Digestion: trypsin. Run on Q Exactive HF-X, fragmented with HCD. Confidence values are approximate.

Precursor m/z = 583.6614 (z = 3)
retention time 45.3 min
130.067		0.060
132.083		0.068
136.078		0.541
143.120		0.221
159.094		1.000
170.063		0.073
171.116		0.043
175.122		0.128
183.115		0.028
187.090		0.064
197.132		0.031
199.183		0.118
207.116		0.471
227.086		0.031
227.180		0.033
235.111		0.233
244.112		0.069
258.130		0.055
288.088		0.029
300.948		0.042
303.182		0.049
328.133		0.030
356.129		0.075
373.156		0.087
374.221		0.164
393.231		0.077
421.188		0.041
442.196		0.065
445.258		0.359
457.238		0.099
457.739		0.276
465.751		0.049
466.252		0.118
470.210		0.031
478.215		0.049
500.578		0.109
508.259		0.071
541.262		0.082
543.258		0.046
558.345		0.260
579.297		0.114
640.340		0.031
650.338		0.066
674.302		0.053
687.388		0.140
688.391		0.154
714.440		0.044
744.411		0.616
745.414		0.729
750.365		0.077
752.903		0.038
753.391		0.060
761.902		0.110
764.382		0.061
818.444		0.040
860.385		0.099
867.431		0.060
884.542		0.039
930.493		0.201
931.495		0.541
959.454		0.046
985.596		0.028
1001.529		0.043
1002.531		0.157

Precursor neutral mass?
Result 1747.962 Da; calc: (m/z − 1.00728) × 3.

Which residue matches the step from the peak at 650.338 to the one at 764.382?
The peaks are 114.044 apart, matching asparagine (N) with residue mass 114.043.

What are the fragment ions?
175.122: y1 +R; 393.231: y3 +FA; 508.259: y4 +D; 579.297: y5 +A; 650.338: y6 +A; 764.382: y7 +N; 761.902: y14++; 818.444: y15++ +I; 227.180: b2 +II; 714.440: b6; 884.542: b8 +LG; 985.596: b9 +T; 752.903: y14-H2O++; 753.391: y14-NH3++; 199.183: a2; 136.078: imm(Y)

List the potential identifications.
IIARPYLGTNAADFAR
Confidence: secure, 99%
Also possible: none in contention
Looks chimeric with: YAWGEIAAQR (2+, m/z 582.80): 235.111: b2; 303.182: y2; 374.221: y3; 445.258: y4; 478.215: b4; 558.345: y5; 687.388: y6; 744.411: y7; 930.493: y8; 1001.529: y9